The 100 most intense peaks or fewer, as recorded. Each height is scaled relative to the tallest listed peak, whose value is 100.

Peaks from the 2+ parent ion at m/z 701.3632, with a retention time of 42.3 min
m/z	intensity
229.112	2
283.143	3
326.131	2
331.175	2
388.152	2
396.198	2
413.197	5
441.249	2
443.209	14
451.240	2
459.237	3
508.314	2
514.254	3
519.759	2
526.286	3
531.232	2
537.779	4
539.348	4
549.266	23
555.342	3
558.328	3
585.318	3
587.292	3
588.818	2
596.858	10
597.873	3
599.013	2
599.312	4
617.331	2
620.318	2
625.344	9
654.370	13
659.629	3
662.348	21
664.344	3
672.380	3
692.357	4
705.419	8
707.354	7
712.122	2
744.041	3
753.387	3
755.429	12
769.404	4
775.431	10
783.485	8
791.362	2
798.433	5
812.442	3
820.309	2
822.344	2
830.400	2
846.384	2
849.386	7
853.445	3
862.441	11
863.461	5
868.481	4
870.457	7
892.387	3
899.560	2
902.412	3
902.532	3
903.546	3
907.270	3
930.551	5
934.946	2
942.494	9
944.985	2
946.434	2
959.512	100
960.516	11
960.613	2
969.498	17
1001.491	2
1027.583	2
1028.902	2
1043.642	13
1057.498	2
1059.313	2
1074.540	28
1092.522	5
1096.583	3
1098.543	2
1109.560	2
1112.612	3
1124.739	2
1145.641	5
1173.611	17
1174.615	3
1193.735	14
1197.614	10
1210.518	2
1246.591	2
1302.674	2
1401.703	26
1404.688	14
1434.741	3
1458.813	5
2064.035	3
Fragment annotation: 549.266 -> y4, 662.348 -> y5 +I, 775.431 -> y6 +L, 862.441 -> y7 +S, 959.512 -> y8 +P, 1074.540 -> y9 +D, 537.779 -> y9++, 1173.611 -> y10 +V, 587.292 -> y10++, 1302.674 -> y11 +E, 229.112 -> b2 +VE, 443.209 -> b4 +VD, 853.445 -> b8, 1096.583 -> b10 +KD, 1197.614 -> b11 +T, 599.312 -> b11++, 531.232 -> y4-H2O, 942.494 -> y8-NH3, 1057.498 -> y9-NH3, 692.357 -> prec-H2O++, 1401.703 -> prec, 413.197 -> DPSL internal, 539.348 -> PSLIK internal, 654.370 -> PSLIKD internal, 960.516 -> y8 iso1, 1174.615 -> y10 iso1
Shortlist: {"VEVDPSLIKDTW": "very high"}
Chemical formula: C64H100N14O21
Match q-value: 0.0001
Protein match: Dynamin-like GTPase OPA1, mitochondrial (OPA1, O60313)
Residues: 826-837
Neutral mass: 1400.712 Da

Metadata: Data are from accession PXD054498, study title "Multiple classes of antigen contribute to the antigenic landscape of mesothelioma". The sample is from Homo sapiens. Sample conditions: material: pleural effusion cells; clinical group: epithelioid malignant pleural mesothelioma; extract: HLA class I peptides (W6/32 immunoprecipitation). Note that the peptides were measured with no protease digestion. Instrument for these spectra: Bruker Daltonics timsTOF series.